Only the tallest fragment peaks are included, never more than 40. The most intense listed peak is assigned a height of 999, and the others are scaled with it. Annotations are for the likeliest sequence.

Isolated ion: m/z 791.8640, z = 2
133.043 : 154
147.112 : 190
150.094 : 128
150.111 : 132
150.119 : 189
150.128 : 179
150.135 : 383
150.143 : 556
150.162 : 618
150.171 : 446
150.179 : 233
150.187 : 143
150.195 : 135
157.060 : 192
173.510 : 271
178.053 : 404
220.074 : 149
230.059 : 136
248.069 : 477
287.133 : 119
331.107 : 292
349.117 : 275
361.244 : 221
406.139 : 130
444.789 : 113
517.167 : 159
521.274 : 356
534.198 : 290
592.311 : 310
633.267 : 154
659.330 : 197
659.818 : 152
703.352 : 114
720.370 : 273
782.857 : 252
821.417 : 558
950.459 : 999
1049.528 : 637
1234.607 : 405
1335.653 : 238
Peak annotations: 147.11 y1 +K, 361.24 y3 +TL, 521.27 y4 +C[+57.0215], 592.31 y5 +A, 720.37 y6 +Q, 821.42 y7 +T, 950.46 y8 +E, 1049.53 y9 +V, 1234.61 y11 +GQ, 1335.65 y12 +T, 248.07 b2 +C[+57.0215]S, 349.12 b3 +T, 406.14 b4 +G, 534.20 b5 +Q, 633.27 b6 +V, 659.33 y12-18^2, 659.82 y12-17^2, 230.06 b2-18, 331.11 b3-18, 517.17 b5-17, 133.04 a1, 220.07 a2, 782.86 prec-18^2, 287.13 internal TGQ
What it could be:
1) C[+57.0215]STGQVETQAC[+57.0215]TLK - almost certain
Calculated monoisotopic mass: 1581.7127 Da
Source protein: TNF receptor superfamily member 1B (TNFRSF1B, F6PQ32)
Position in protein: 100-113
Residues whose order the peaks leave open: C1-S2, T12-L13

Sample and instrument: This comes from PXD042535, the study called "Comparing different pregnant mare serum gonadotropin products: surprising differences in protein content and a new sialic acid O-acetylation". Sample origin: Equus caballus. Recorded for this sample: material: pregnant mare serum gonadotropin product; product: company C. The peptides result from digestion with trypsin. Recorded on Q Exactive.